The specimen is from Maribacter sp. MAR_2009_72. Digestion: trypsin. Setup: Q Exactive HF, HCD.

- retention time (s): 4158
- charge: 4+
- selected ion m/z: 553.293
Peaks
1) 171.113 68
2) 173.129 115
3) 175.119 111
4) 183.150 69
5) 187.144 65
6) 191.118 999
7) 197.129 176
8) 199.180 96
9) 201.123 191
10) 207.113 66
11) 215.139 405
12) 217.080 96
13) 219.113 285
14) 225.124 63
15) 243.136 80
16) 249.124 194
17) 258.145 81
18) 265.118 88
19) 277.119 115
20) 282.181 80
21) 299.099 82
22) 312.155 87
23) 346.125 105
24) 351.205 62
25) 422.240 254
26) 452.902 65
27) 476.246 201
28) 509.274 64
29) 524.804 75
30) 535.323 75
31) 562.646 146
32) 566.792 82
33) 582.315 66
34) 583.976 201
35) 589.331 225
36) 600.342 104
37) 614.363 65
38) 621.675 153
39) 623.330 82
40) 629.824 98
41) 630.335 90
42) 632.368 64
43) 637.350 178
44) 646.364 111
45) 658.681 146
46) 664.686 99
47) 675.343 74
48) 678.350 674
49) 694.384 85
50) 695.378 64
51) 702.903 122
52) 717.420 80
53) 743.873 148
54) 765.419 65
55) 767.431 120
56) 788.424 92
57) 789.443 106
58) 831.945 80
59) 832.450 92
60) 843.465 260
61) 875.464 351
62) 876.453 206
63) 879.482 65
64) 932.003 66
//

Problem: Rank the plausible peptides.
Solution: AFELSEELKDIM[+15.9949]RPLFQK
How sure: high
Runners-up: none

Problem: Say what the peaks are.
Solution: a2 191.118, b2 219.113, y2-NH3 258.145, SEE internal 346.125, y3 422.240, y8++ 524.804, y4 535.323, y9++ 582.315, y14+++ 583.976, y10-CH4SO++ 614.363, y15+++ 621.675, y5 632.368, y10-H2O++ 637.350, y10++ 646.364, y16+++ 664.686, y11-NH3++ 694.384, y11++ 702.903, y12++ 767.431, y13++ 831.945, y13++ iso1 832.450, y14-CH4SO++ 843.465, y14++ 875.464, y15++ 932.003